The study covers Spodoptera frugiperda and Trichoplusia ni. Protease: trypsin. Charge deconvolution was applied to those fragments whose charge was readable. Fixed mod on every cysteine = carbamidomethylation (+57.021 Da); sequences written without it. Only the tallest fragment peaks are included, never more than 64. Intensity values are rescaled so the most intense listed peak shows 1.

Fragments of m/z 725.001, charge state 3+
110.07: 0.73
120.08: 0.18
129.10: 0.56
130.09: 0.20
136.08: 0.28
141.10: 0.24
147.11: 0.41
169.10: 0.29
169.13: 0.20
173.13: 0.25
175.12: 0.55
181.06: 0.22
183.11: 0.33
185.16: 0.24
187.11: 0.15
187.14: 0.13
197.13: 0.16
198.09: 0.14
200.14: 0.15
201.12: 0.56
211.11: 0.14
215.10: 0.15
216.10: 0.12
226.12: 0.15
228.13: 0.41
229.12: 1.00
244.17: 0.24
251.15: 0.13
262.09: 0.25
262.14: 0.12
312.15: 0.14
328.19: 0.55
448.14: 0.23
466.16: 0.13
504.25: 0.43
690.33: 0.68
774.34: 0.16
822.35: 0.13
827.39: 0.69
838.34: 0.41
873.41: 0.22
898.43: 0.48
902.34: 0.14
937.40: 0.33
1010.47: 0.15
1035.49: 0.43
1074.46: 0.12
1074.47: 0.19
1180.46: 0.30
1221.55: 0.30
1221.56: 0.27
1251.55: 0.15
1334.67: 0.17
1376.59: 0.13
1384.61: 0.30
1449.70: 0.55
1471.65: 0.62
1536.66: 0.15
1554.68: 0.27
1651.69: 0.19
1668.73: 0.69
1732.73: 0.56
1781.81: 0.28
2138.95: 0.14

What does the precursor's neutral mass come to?
First m/z − 1.00728, then × 3: 2171.981 Da.

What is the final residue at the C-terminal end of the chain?
It is arginine (R).

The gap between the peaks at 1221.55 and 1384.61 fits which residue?
gap=163.06; residue=tyrosine (Y); residue mass=163.06

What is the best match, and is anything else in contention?
IDVINM[+15.9949]SYGEHAHWSNAGR
Confidence: almost certain, 99%

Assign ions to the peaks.
175.12 -> y1 | 504.25 -> y5 | 690.33 -> y6 | 827.39 -> y7 | 898.43 -> y8 | 1035.49 -> y9 | 1221.55 -> y11 | 1384.61 -> y12 | 1471.65 -> y13 | 1732.73 -> y15 | 229.12 -> b2 | 328.19 -> b3 | 1554.68 -> y14-CH4SO | 1668.73 -> y15-CH4SO | 1781.81 -> y16-CH4SO | 211.11 -> b2-H2O | 201.12 -> a2 | 187.11 -> DV-CO internal | 200.14 -> IN-CO internal | 215.10 -> DV internal | 228.13 -> IN internal | 262.09 -> NM[+15.9949] internal | 110.07 -> imm H | 136.08 -> imm Y